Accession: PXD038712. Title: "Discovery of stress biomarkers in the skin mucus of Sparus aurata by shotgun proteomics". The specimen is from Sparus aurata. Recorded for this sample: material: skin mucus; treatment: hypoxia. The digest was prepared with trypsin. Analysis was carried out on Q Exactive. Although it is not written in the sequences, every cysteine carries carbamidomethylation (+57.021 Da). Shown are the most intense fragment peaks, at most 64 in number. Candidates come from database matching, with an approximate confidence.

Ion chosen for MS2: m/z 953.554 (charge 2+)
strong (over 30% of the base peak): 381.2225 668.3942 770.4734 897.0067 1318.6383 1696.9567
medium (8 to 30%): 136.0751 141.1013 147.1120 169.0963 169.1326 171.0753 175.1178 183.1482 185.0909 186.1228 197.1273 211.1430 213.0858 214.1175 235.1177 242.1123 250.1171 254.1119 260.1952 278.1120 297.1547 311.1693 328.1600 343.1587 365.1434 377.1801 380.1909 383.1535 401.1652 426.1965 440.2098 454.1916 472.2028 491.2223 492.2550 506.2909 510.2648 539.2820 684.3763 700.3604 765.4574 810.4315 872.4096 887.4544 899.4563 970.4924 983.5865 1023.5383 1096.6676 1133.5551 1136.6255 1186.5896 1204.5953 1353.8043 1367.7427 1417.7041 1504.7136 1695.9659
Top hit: IPPSSAGTVLNVPAGATILK - probable, 90%
Modifications: none | Calculated monoisotopic mass: 1905.0935 Da | Share of listed intensity explained: 41% | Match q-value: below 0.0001 | From protein: Host cell factor 1 (hcfc1a, A0A671W569) | Position in protein: 552-571 | Protein's organism: Sparus aurata | Order not shown by the fragments: P3-A6, G7-V9, N11-V12, P13-I18
Assigned peaks: {"147.1120": "y1", "183.1482": "a2", "211.1430": "b2", "260.1952": "y2", "297.1547": "int(PAGA)", "311.1693": "int(NVP)", "343.1587": "int(PSSA)", "440.2098": "int(PPSSA)", "668.3942": "y14-H2O 2+", "770.4734": "y8", "810.4315": "b9", "897.0067": "y19 2+", "983.5865": "y10", "1096.6676": "y11", "1136.6255": "b12", "1353.8043": "y14", "1695.9659": "y18", "1696.9567": "y18 M+1"}
Likely co-fragmented peptide: NVNYVNAYAEFIEPHK, charge 2, m/z 954.48; its peaks: b2 214.1175, b3 328.1600, y3 381.2225, b4 491.2223, y4 510.2648, y7 899.4563, y8 970.4924, y9 1133.5551, y10 1204.5953, y11 1318.6383, y12 1417.7041